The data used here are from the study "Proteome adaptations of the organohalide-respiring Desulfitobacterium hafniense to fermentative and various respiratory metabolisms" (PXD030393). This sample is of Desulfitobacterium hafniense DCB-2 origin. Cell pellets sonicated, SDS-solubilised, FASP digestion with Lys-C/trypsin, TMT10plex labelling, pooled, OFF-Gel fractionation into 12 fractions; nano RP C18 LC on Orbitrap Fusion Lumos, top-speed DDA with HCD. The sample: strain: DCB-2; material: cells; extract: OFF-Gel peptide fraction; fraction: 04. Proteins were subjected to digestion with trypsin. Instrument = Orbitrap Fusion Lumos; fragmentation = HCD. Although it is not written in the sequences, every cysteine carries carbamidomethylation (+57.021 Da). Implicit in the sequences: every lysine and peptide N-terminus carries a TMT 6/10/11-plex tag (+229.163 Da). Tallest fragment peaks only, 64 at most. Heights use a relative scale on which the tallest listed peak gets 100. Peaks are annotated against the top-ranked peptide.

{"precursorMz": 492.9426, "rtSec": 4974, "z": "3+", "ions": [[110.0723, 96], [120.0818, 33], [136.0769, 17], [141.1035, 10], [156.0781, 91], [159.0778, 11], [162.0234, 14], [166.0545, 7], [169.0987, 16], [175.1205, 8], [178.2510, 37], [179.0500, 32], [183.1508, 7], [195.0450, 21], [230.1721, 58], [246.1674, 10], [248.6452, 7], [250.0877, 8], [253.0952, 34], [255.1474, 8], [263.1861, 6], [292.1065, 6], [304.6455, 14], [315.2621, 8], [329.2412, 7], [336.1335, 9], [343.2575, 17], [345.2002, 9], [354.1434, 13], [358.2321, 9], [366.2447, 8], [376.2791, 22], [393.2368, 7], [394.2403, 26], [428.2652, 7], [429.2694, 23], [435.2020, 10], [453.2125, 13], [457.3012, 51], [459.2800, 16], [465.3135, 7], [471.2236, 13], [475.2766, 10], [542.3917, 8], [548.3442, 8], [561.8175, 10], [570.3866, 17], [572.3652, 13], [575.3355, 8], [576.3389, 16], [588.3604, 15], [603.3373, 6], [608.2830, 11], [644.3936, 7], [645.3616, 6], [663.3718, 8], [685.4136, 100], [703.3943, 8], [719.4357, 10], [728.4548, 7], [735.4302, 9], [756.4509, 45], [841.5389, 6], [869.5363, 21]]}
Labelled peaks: 110.0723 = Imm-H, 156.0781 = y1, 230.1721 = whole tag, 253.0952 = int(HD), 255.1474 = y2, 304.6455 = y5++, 315.2621 = a1, 336.1335 = int(HDT-H2O), 343.2575 = b1, 354.1434 = int(HDT), 453.2125 = y4-H2O, 457.3012 = b2, 471.2236 = y4, 542.3917 = a3, 570.3866 = b3, 608.2830 = y5, 685.4136 = b4, 728.4548 = a5, 756.4509 = b5, 841.5389 = a6, 869.5363 = b6
Peptide candidates: {"LNLDAIHDTVH": "99%"}
Molecular formula: C62[13C]4H106N17[15N]O20
Monoisotopic mass: 1475.7935 Da
Share of listed intensity explained: 54%
Backbone bonds with an ion: 9 of 10
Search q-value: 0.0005
From protein: Rubrerythrin (Dhaf_4567, B8FWS0)
Position in protein: 149-159